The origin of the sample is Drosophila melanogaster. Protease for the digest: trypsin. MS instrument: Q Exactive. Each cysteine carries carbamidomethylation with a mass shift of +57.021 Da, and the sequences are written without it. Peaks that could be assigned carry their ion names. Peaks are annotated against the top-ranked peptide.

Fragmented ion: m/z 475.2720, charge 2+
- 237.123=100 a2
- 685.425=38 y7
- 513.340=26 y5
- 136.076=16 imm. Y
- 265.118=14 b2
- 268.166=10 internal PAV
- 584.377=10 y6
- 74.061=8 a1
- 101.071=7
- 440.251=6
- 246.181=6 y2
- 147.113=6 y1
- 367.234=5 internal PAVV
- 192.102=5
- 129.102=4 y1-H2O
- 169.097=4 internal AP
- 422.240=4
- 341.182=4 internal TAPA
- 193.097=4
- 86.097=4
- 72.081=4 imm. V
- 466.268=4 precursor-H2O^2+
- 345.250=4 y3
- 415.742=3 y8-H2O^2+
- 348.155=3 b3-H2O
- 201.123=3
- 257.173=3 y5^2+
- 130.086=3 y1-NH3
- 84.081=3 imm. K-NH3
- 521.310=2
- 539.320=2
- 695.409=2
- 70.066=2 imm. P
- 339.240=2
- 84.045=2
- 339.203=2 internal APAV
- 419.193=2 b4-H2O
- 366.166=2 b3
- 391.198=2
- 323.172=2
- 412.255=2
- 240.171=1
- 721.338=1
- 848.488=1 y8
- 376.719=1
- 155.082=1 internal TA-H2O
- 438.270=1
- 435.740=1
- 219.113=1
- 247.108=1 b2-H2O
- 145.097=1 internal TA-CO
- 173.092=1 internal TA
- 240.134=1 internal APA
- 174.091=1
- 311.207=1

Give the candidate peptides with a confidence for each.
#1 TYTAPAVVK [98%]

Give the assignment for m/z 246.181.
m/z 246.181 is identified as y2, representing the last 2 residues (VK), charge 1+.